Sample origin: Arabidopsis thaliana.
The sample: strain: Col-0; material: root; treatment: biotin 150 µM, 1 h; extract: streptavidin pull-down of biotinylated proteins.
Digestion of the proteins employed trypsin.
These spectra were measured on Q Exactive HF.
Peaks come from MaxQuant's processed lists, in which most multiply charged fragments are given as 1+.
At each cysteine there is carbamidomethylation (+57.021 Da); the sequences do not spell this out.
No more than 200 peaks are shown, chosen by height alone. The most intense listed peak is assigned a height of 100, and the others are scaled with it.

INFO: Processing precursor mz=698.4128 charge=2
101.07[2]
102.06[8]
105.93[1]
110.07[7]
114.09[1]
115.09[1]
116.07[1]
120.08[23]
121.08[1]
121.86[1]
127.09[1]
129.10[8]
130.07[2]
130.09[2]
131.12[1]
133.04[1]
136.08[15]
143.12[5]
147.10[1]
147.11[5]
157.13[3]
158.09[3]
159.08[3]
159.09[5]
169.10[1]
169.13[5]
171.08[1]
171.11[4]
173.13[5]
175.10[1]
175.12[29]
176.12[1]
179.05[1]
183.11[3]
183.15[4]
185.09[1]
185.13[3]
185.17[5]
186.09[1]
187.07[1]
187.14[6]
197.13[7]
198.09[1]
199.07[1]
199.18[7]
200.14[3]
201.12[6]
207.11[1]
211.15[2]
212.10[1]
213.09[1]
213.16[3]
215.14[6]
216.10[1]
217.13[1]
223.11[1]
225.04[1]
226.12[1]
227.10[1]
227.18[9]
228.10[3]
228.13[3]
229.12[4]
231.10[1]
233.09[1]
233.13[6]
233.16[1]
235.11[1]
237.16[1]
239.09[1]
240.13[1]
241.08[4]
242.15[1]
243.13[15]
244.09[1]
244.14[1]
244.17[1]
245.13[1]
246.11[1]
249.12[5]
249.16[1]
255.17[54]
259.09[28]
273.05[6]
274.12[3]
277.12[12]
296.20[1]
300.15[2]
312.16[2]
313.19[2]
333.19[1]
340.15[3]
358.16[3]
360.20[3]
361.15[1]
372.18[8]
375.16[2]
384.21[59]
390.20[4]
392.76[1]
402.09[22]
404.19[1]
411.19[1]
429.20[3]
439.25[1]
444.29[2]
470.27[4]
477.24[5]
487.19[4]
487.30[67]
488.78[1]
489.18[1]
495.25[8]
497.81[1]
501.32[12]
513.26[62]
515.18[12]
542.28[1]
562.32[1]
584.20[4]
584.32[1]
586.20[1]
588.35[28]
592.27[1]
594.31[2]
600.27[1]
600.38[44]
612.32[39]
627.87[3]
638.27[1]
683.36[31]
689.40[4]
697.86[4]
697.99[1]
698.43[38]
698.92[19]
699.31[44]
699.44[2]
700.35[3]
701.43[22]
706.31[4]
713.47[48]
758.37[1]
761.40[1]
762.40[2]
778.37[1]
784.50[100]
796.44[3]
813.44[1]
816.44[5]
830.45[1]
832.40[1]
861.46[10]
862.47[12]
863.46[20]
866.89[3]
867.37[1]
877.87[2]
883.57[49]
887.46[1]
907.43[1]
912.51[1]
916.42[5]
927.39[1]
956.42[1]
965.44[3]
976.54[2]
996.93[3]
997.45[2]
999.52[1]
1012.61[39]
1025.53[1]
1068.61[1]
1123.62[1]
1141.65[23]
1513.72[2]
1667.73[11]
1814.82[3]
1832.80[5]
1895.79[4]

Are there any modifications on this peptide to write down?
Yes, the peptide carries formylation on the N-terminus.

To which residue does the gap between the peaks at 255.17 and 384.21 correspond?
The observed gap, 129.04, agrees with the residue mass of glutamate (E), 129.04.

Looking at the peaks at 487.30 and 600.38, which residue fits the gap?
Taking the difference yields 113.08, in agreement with leucine or isoleucine (L/I), residue mass 113.08.

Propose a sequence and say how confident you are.
[+27.9949]-ILEEVAIIPSKR
Confidence in the match: 90%

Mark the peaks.
784.50: y7, 487.30: y4, 513.26: b4, 384.21: b3, 255.17: b2, 883.57: y8, 713.47: y6, 600.38: y5, 1012.61: y9, 612.32: b5, 683.36: b6, 175.12: y1, 259.09: internal EE, 1141.65: y10, 243.13: internal LE, 227.18: a2, 102.06: E immonium, 495.25: b4-H2O, 372.18: internal LEE, 215.14: internal LE-CO, 201.12: internal EV-CO, 143.12: internal VA-CO, 229.12: internal EV, 183.15: internal IP-CO, 171.11: internal VA, 241.08: internal EE-H2O, 470.27: y4-NH3, 157.13: internal AI-CO, 340.15: internal EEV-H2O, 796.44: b7, 358.16: internal EEV, 627.87: y11++, 185.13: internal AI, 158.09: y1-NH3, 429.20: internal EEVA, 313.19: internal PSK, 211.15: internal IP, 594.31: b5-H2O, 300.15: internal EVA, 231.10: internal EE-CO, 185.09: internal PS, 237.16: b2-H2O, 392.76: y7++, 497.81: y9-H2O++, 176.12: y1 isotope, 244.14: internal LE isotope, 114.09: a1

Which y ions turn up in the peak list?
y1, y4, y5, y6, y7, y8, y9, y10 and y11.

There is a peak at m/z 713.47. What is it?
That's y6 at m/z 713.47, in other words the last 6 residues (IIPSKR), charge 1+.